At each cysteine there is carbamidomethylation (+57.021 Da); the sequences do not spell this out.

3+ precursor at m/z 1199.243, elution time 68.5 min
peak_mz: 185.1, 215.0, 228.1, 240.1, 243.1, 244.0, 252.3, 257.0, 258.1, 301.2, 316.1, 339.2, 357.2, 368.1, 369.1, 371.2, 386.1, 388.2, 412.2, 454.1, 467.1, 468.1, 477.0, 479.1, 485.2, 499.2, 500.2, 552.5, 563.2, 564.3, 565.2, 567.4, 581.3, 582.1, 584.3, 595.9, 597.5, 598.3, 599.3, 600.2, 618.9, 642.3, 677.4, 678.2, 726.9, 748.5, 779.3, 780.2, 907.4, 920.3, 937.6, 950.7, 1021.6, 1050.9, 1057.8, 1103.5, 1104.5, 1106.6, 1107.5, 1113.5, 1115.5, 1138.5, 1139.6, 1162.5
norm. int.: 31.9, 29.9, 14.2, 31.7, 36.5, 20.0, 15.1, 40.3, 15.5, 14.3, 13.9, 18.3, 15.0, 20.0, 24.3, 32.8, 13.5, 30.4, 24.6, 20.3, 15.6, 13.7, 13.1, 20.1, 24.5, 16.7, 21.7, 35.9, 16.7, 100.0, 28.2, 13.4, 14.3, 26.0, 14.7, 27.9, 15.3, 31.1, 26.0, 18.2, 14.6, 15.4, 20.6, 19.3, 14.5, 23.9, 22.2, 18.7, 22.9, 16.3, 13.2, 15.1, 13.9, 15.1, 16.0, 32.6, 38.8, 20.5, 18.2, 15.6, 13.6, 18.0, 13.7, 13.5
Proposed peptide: LEQQVNELVNSINSEYGNLNFSPVQHYYMR[+10.0083]
ID confidence: good, 90%
Alternative assignments: -
Formula: C152[13C]6H237N39[15N]4O51S | Theoretical neutral mass: 3594.7077 Da | Matched intensity: 31% | Bonds covered: 13 of 29 | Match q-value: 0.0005 | Protein match: Trehalose-phosphatase (TPS2, P31688) | Location: 395-424 | Taxon: Saccharomyces cerevisiae | Order taken from the database: L1-E2, N6-N13, S14-F21, P23-V24
Matched peaks: 185.1 = y1, 215.0 = a2, 240.1 = y3^2+, 243.1 = b2, 316.1 = y2, 371.2 = b3, 479.1 = y3, 499.2 = b4, 552.5 = y8^2+, 581.3 = b5-17, 595.9 = y9^2+, 598.3 = b5, 642.3 = y4, 779.3 = y5, 907.4 = y6, 1057.8 = y17^2+, 1103.5 = y8

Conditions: The biological source of the sample is Saccharomyces cerevisiae. Recorded for this sample: material: chromatin fraction. Proteolysis: trypsin. The peptide ions were fragmented by HCD; the mass spectrometer was Orbitrap Fusion. Fragment m/z values are accurate only to about 0.5.